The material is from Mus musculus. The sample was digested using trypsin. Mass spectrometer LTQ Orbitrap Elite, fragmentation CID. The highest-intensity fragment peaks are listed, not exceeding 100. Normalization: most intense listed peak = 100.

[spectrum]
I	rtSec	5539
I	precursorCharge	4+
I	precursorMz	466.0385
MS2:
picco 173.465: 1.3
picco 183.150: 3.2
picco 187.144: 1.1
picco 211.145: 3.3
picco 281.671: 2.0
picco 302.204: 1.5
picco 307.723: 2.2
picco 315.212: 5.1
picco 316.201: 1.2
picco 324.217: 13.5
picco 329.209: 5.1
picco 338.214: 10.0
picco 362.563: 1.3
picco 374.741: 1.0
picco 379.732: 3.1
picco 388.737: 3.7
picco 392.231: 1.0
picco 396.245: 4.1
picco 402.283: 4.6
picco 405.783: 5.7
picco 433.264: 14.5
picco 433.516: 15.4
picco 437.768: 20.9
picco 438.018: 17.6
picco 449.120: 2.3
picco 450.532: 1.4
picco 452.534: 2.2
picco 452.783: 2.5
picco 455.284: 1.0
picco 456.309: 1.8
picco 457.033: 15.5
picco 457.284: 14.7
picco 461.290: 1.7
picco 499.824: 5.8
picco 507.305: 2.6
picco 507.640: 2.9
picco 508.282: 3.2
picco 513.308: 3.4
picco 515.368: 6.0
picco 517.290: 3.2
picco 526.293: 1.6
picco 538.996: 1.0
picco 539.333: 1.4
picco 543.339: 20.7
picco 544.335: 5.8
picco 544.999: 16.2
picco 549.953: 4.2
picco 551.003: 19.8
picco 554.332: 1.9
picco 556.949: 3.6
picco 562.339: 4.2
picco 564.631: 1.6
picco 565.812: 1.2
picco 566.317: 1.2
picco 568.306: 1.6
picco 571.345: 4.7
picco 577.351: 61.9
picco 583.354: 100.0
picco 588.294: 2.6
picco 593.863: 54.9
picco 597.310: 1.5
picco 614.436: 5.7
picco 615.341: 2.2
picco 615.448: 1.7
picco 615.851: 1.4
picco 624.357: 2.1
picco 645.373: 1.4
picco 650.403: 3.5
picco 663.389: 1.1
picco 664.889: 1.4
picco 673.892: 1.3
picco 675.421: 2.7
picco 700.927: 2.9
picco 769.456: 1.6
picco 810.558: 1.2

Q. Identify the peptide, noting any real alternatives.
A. LPLHTLTSSTPVVLVRK
Confidence: very high

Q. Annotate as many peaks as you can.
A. a2 = 183.150, b2 = 211.145, b5++ = 281.671, y5++ = 307.723, b6-H2O++ = 329.209, b6++ = 338.214, y10+++ = 362.563, b7-H2O++ = 379.732, b7++ = 388.737, y11+++ = 396.245, y3 = 402.283, y7++ = 405.783, y16++++ = 437.768, y16++++ M+1 = 438.018, y8++ = 456.309, b4 = 461.290, y9++ = 499.824, y14+++ = 513.308, y4 = 515.368, b10-H2O++ = 517.290, b10++ = 526.293, y10++ = 543.339, y15+++ = 551.003, b5 = 562.339, b11-H2O++ = 565.812, b11-H2O++ M+1 = 566.317, y16+++ = 583.354, y11++ = 593.863, y5 = 614.436, b12++ = 624.357, y12++ = 650.403, int PLHTLT = 663.389, b13-H2O++ = 664.889, b13++ = 673.892, b6 = 675.421, y13++ = 700.927, y14++ = 769.456, y7 = 810.558